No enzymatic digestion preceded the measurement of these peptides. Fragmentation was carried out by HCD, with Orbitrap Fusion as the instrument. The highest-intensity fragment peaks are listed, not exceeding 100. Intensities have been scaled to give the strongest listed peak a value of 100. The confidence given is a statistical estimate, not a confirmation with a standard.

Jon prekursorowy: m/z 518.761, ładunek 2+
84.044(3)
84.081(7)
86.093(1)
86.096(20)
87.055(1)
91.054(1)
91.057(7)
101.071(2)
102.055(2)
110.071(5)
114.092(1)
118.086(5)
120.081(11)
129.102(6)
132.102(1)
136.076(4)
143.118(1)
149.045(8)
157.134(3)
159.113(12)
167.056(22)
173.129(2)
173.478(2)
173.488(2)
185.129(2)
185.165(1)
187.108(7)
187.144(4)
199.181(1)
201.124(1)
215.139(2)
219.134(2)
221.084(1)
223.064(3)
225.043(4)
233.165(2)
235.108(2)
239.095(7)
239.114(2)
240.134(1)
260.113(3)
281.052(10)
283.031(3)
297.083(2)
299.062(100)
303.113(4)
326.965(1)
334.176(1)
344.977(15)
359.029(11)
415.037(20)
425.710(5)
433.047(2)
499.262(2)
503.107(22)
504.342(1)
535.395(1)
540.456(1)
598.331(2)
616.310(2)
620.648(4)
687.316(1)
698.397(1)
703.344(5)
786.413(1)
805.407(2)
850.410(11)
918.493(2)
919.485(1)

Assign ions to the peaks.
303.113 = y2 +HM[+15.9949], 616.310 = y5 +VTI, 703.344 = y6 +S, 850.410 = y7 +F, 425.710 = y7^2+, 187.108 = b2 +SV, 334.176 = b3 +F, 102.055 = y1-64, 239.114 = y2-64, 786.413 = y7-64, 159.113 = a2, 86.096 = imm. L/I, 110.071 = imm. H, 120.081 = imm. F

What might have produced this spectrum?
#1 SVFSVTIHM[+15.9949]	90%

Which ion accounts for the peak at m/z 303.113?
The peak at m/z 303.113 is assigned to y2, which represents the last 2 residues (HM), charge 1+.

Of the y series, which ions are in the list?
y2, y5, y6 and y7.